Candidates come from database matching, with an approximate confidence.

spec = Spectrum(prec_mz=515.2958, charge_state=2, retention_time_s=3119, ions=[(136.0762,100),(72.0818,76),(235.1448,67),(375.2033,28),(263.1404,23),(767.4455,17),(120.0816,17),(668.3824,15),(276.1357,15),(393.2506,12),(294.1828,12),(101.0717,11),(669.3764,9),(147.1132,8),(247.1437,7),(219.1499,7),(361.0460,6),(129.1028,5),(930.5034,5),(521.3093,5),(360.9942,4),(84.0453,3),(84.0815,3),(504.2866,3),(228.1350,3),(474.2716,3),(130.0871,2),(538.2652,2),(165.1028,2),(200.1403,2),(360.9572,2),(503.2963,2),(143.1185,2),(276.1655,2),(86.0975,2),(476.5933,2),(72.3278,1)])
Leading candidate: VYVFQVFK
Reliability: 0.99
Close rivals: none close
Calculated monoisotopic mass: 1028.5695 Da
Intensity explained: 93%
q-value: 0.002
Precursor neutral mass: 1028.577 Da
Order not fixed by the main ion series: none
Peaks accounted for:
- 147.1132: y1
- 294.1828: y2
- 393.2506: y3
- 521.3093: y4
- 668.3824: y5
- 767.4455: y6
- 930.5034: y7
- 263.1404: b2
- 129.1028: y1-H2O
- 130.0871: y1-NH3
- 503.2963: y4-H2O
- 504.2866: y4-NH3
- 235.1448: a2
- 200.1403: internal-QV-CO
- 219.1499: internal-VF-CO
- 228.1350: internal-QV
- 247.1437: internal-VF
- 276.1357: internal-FQ
- 375.2033: internal-VFQ
- 474.2716: internal-VFQV
- 538.2652: internal-YVFQ
- 72.0818: imm V
- 84.0453: imm Q-NH3
- 84.0815: imm K-NH3
- 101.0717: imm Q
- 120.0816: imm F
- 136.0762: imm Y

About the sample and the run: Sample source (organism): Dictyostelium discoideum. Enzyme used for proteolysis: trypsin. The spectra come from Q Exactive, and fragmentation was by HCD.